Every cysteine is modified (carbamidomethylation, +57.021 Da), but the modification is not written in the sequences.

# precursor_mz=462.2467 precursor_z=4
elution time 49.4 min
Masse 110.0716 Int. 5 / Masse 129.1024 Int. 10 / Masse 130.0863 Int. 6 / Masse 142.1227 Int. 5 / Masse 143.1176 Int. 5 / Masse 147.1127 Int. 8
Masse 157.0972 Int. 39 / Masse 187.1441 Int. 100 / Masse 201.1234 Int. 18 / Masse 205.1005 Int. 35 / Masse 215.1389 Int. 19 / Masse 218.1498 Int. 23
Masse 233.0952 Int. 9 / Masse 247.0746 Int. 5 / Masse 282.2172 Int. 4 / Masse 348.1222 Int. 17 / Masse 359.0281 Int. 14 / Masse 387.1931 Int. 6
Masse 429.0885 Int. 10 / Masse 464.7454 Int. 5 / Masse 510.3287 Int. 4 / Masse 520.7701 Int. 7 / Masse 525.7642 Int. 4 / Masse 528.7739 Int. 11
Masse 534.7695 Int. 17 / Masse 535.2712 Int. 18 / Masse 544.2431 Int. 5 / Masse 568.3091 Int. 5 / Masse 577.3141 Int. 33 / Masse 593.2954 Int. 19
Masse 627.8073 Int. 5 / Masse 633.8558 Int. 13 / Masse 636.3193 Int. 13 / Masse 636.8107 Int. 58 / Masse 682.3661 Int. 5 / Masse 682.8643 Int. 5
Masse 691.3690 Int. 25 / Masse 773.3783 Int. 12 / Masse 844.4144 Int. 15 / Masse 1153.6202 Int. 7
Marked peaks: 110.0716 Imm-H | 129.1024 y1-H2O | 130.0863 y1-NH3 | 147.1127 y1 | 187.1441 a2 | 201.1234 y2-NH3 | 205.1005 TM-CO internal | 215.1389 b2 | 218.1498 y2 | 233.0952 TM internal | 247.0746 MD internal | 348.1222 TMD internal | 387.1931 y7^2 | 520.7701 y10-H2O^2 | 535.2712 y5 | 544.2431 b5-H2O | 577.3141 y11-H2O^2 | 633.8558 y12-H2O^2 | 636.3193 y6 | 691.3690 y13-H2O^2 | 773.3783 y7 | 844.4144 y8 | 1153.6202 y11-H2O
Suggested sequence: TLTMDILTLAHTSTEAK 90%
Modifications: none
Molecular formula: C79H136N20O28S
Calculated mass: 1844.9554 Da
Error: +1.3 ppm
Intensity explained: 66%
Bond coverage: 7 of 16
Observed mass: 1844.958 Da
Residues whose order the peaks leave open: T1-L2, T3-L9, S13-E15

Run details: Derived from Homo sapiens. Protease for the digest: trypsin. Fragmented using HCD.